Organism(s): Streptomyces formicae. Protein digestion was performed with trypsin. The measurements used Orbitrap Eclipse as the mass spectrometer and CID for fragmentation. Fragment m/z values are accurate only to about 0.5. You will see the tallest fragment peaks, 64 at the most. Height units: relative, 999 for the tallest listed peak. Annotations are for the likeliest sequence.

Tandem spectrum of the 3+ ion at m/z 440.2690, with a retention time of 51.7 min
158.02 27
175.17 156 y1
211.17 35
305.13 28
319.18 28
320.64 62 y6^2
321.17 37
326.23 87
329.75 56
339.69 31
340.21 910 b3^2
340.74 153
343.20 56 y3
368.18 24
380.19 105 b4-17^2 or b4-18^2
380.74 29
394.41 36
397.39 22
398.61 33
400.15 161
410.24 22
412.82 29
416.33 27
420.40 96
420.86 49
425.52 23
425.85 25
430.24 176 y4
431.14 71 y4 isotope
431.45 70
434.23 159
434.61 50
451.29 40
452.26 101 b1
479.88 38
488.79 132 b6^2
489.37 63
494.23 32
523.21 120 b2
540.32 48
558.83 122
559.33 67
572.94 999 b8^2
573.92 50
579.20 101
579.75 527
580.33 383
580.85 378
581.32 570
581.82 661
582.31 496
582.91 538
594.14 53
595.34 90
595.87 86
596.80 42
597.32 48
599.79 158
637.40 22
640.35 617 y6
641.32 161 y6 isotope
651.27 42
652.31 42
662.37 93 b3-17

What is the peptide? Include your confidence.
[+304.2071]-FARPLSPAR
Posterior probability: 98%

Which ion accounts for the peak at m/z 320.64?
m/z 320.64 = y6^2; the last 6 residues (PLSPAR), charge 2+.

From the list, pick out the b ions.
b1, b2, b3, b6 and b8.

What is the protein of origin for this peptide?
Aspartate-semialdehyde dehydrogenase (asd, A0A291Q8I2), residues 257 to 265.